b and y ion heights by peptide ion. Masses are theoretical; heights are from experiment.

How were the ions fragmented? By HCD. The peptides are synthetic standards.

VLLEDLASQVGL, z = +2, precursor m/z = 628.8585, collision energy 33
(132.102, 55) [y1]
(189.123, 100) [y2]
(213.160, 53) [b2]
(288.192, 34) [y3]
(326.244, 16) [b3]
(455.286, 11) [b4]
(503.282, 3) [y5]
(570.313, 39) [b5]
(683.397, 42) [b6]
(754.435, 41) [b7]
(841.467, 13) [b8]
(969.525, 17) [b9]
(1068.594, 6) [b10]

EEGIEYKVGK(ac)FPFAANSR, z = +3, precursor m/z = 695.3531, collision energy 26
(175.119, 2) [y1]
(259.092, 9) [b2]
(316.114, 9) [b3]
(381.698, 53) [y7++]
(447.231, 11) [y4]
(455.233, 15) [y8++]
(518.268, 28) [y5]
(665.337, 19) [y6]
(682.378, 12) [y12++]
(762.389, 100) [y7]
(763.909, 33) [y13++]
(819.414, 13) [b14++]
(828.431, 50) [y14++]
(884.973, 8) [y15++]
(909.458, 17) [y8]
(913.483, 51) [y16++]
(978.005, 3) [y17++]
(1136.585, 10) [y10]
(1175.594, 6) [b10]
(1235.653, 3) [y11]
(1322.663, 8) [b11]

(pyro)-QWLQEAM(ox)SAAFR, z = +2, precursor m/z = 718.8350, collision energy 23
(175.119, 20) [y1]
(298.119, 9) [b2]
(322.187, 33) [y2]
(349.668, 2) [y6++]
(385.187, 2) [y7++]
(393.224, 41) [y3]
(411.203, 49) [b3]
(464.262, 16) [y4]
(513.737, 58) [y9++]
(539.261, 28) [b4]
(551.294, 46) [y5]
(570.279, 52) [y10++]
(668.304, 43) [b5]
(698.329, 44) [y6]
(739.341, 25) [b6]
(769.366, 92) [y7]
(886.376, 13) [b7]
(898.409, 100) [y8]
(973.408, 4) [b8]
(1026.467, 44) [y9]
(1044.446, 2) [b9]
(1115.483, 5) [b10]
(1139.551, 2) [y10]

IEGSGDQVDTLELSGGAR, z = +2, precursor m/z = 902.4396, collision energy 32
(175.119, 6) [y1]
(243.134, 22) [b2]
(246.156, 1) [y2]
(300.155, 9) [b3]
(303.178, 4) [y3]
(360.199, 12) [y4]
(387.187, 2) [b4]
(447.231, 25) [y5]
(559.236, 5) [b6]
(560.315, 30) [y6]
(687.294, 6) [b7]
(689.358, 33) [y7]
(786.363, 4) [b8]
(802.442, 20) [y8]
(845.898, 1) [y17++]
(901.390, 1) [b9]
(903.489, 35) [y9]
(1002.437, 2) [b10]
(1018.516, 100) [y10]
(1115.521, 1) [b11]
(1117.585, 44) [y11]
(1245.643, 20) [y12]
(1360.670, 10) [y13]
(1417.692, 17) [y14]
(1504.724, 7) [y15]
(1561.745, 17) [y16]
(1690.788, 1) [y17]

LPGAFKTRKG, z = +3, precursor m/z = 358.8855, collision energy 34
(204.134, 10) [y2]
(211.144, 2) [b2]
(231.145, 4) [y4++]
(295.193, 13) [y5++]
(360.235, 12) [y3]
(368.727, 39) [y6++]
(404.245, 27) [y7++]
(432.756, 100) [y8++]
(461.283, 89) [y4]
(481.283, 60) [y9++]
(589.378, 71) [y5]
(736.446, 42) [y6]
(807.484, 19) [y7]
(864.505, 57) [y8]

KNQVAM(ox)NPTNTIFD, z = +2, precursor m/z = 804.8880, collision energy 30
(281.113, 100) [y2]
(394.197, 4) [y3]
(495.245, 5) [y4]
(500.748, 5) [b9++]
(541.309, 18) [b5]
(557.769, 7) [b10++]
(608.293, 87) [b11++]
(664.835, 11) [b12++]
(688.345, 23) [b6]
(802.388, 38) [b7]
(807.388, 14) [y7]
(899.440, 6) [b8]
(1000.488, 22) [b9]
(1114.531, 13) [b10]
(1215.579, 21) [b11]
(1328.663, 19) [b12]

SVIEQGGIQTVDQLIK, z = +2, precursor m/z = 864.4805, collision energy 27
(147.113, 19) [y1]
(187.108, 47) [b2]
(260.197, 16) [y2]
(300.192, 40) [b3]
(373.281, 10) [y3]
(429.234, 28) [b4]
(501.340, 17) [y4]
(557.293, 11) [b5]
(614.314, 9) [b6]
(616.366, 37) [y5]
(650.367, 20) [y12++]
(671.336, 9) [b7]
(714.888, 11) [y13++]
(715.435, 18) [y6]
(771.430, 17) [y14++]
(784.420, 10) [b8]
(816.483, 42) [y7]
(912.479, 6) [b9]
(944.541, 54) [y8]
(1013.526, 2) [b10]
(1057.625, 15) [y9]
(1112.595, 2) [b11]
(1114.647, 35) [y10]
(1171.668, 100) [y11]
(1299.727, 32) [y12]
(1355.680, 2) [b13]
(1428.769, 28) [y13]
(1468.764, 2) [b14]
(1541.853, 5) [y14]
(1581.848, 1) [b15]

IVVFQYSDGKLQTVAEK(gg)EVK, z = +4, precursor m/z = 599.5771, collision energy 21
(147.113, 3) [y1]
(213.160, 35) [b2]
(246.181, 3) [y2]
(312.228, 7) [b3]
(409.224, 4) [y6++]
(481.944, 1) [y12+++]
(587.355, 5) [b5]
(603.651, 5) [y15+++]
(617.362, 2) [y4]
(646.337, 10) [y16+++]
(689.872, 3) [b12++]
(695.360, 31) [y17+++]
(728.383, 100) [y18+++]
(740.396, 4) [b13++]
(746.404, 6) [y5]
(750.419, 4) [b6]
(761.406, 14) [y19+++]
(779.925, 10) [y13++]
(817.441, 25) [y6]
(823.441, 22) [y14++]
(904.973, 24) [y15++]
(916.510, 2) [y7]
(969.002, 13) [y16++]
(1017.557, 3) [y8]
(1042.537, 2) [y17++]

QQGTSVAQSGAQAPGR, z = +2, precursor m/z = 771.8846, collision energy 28
(175.119, 2) [y1]
(232.140, 3) [y2]
(257.124, 15) [b2]
(314.146, 3) [b3]
(329.193, 59) [y3]
(400.230, 27) [y4]
(415.194, 5) [b4]
(502.226, 3) [b5]
(528.289, 9) [y5]
(599.326, 6) [y6]
(601.294, 3) [b6]
(656.347, 27) [y7]
(672.331, 3) [b7]
(707.855, 1) [y15++]
(743.379, 47) [y8]
(800.390, 2) [b8]
(871.438, 45) [y9]
(942.475, 100) [y10]
(1041.544, 21) [y11]
(1128.576, 27) [y12]
(1214.576, 2) [b13]
(1229.623, 9) [y13]
(1286.645, 45) [y14]

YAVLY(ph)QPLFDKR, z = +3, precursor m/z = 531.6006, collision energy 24
(175.119, 1) [y1]
(235.108, 34) [b2]
(303.214, 9) [y2]
(334.176, 7) [b3]
(388.227, 2) [y6++]
(418.241, 2) [y3]
(447.260, 1) [b4]
(565.309, 5) [y4]
(573.771, 19) [y8++]
(630.313, 50) [y9++]
(679.847, 100) [y10++]
(715.366, 35) [y11++]
(775.446, 11) [y6]
(818.348, 2) [b6]
(903.505, 2) [y7]
(1146.534, 2) [y8]